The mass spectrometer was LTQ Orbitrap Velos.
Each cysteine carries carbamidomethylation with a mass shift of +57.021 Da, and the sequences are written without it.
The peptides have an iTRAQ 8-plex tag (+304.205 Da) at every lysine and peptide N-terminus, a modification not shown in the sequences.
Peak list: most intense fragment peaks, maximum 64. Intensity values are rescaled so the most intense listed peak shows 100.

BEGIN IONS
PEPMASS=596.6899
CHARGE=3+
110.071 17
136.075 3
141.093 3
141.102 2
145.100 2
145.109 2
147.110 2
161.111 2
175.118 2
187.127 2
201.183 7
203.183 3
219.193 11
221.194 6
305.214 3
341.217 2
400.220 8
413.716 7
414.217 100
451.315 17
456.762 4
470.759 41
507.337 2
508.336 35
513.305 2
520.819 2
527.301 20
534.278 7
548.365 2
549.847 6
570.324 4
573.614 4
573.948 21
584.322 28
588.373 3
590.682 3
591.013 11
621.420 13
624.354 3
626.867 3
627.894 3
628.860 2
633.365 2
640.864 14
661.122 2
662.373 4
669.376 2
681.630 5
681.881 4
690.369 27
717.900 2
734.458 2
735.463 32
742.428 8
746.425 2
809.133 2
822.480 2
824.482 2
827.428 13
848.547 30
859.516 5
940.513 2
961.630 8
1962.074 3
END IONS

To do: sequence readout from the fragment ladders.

Since the precursor at m/z 596.6899 has charge 3+, its neutral mass is 1787.048 Da.

Starting from water plus a proton (19.018), the y series reads from the C-terminus:
y1 451.315: +432.297 = K(+304.21)
y2 508.336: +57.021 = G
y3 621.420: +113.084 = L/I
y4 735.463: +114.043 = N
y5 848.547: +113.084 = L/I
y6 961.630: +113.083 = L/I
Last y ion to whole peptide (MH+): 826.43 = an unread stretch

b fragments, read from the N-terminus, starting with one proton (1.007):
b2 534.278: +533.271 = a gap consistent with D + N, after taking off the terminal +304.21
b(n) 690.369: +156.091 = a gap consistent with R, or G + V
b(n) 827.428: +137.059 = H
b(n) 940.513: +113.085 = L/I

Result: {533.271}{156.091}HLLNLGK, incomplete where a mass is shown. L = Leu or Ile.

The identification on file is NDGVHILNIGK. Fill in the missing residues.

- (itraq8)-ND: calculated 533.275, observed 533.271
- GV: calculated 156.090, observed 156.091
Peptide mass: 1787.051 Da (calculated).

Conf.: 0.99
Labelled peaks: 110.071 (H immonium) | 305.214 (cleaved tag) | 341.217 (int ILN) | 414.217 (b5++) | 451.315 (y1) | 470.759 (b6++) | 508.336 (y2) | 527.301 (b7++) | 534.278 (b2) | 549.847 (y7++) | 584.322 (b8++) | 590.682 (precursor-H2O+++) | 591.013 (precursor-NH3+++) | 621.420 (y3) | 627.894 (y9++) | 640.864 (b9++) | 662.373 (a4) | 669.376 (b10++) | 690.369 (b4) | 735.463 (y4) | 827.428 (b5) | 848.547 (y5) | 940.513 (b6) | 961.630 (y6)